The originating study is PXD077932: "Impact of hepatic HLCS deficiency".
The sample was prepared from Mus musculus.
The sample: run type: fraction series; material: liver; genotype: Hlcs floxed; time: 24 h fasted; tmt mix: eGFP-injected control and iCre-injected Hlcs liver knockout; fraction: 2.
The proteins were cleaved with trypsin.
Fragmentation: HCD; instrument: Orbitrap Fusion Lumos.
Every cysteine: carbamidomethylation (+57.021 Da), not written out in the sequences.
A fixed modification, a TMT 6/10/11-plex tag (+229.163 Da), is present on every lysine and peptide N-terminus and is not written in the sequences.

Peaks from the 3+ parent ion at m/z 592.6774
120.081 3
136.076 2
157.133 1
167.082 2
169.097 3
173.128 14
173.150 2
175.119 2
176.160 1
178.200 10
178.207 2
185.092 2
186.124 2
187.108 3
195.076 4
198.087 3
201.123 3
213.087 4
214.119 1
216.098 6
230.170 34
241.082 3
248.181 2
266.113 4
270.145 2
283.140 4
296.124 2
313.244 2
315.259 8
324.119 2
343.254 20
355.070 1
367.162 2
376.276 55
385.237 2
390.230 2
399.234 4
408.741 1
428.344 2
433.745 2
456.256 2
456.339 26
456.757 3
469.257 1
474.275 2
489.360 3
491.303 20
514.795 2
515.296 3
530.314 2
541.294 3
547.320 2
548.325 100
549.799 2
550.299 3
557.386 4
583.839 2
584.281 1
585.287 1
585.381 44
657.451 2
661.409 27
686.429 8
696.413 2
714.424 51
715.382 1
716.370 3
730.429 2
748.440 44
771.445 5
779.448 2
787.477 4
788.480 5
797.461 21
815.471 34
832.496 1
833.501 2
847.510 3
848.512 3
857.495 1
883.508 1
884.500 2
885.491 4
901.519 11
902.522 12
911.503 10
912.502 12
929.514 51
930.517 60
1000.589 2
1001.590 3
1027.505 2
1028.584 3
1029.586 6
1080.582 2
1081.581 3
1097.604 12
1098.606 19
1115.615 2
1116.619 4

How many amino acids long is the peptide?
12 residues long.

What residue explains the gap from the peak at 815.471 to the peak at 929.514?
The gap amounts to 114.043; the matching residue is asparagine (N) at residue mass 114.043.

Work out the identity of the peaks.
- 169.097: int(VS-H2O)
- 173.128: int(SL-CO)
- 186.124: int(NV-CO)
- 187.108: int(VS)
- 198.087: int(TN-H2O)
- 201.123: int(SL)
- 214.119: int(NV)
- 216.098: int(TN)
- 230.170: whole tag
- 315.259: a1
- 343.254: b1
- 376.276: y1
- 428.344: a2
- 456.339: b2
- 474.275: y2-NH3
- 491.303: y2
- 530.314: y3-H2O
- 548.325: y3
- 557.386: a3
- 585.381: b3
- 661.409: y4
- 686.429: a4
- 696.413: b4-H2O
- 714.424: b4
- 730.429: y5-H2O
- 748.440: y5
- 787.477: a5
- 797.461: b5-H2O
- 815.471: b5
- 847.510: y6
- 901.519: a6
- 902.522: a6 iso1
- 911.503: b6-H2O
- 929.514: b6
- 1000.589: a7
- 1028.584: b7
- 1097.604: b8-H2O
- 1115.615: b8

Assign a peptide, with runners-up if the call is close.
ILEETNVSLGDK 0.99

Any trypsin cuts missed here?
None were missed.

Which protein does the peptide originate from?
Transport and Golgi organization protein 1 homolog (Mia3, Q8BI84), residues 1298 to 1309.

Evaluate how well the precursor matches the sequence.
From the calculated m/z, 592.6767, an error of +1.2 ppm follows.

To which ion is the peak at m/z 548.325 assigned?
m/z 548.325 is labelled y3, which refers to the last 3 residues (GDK), charge 1+.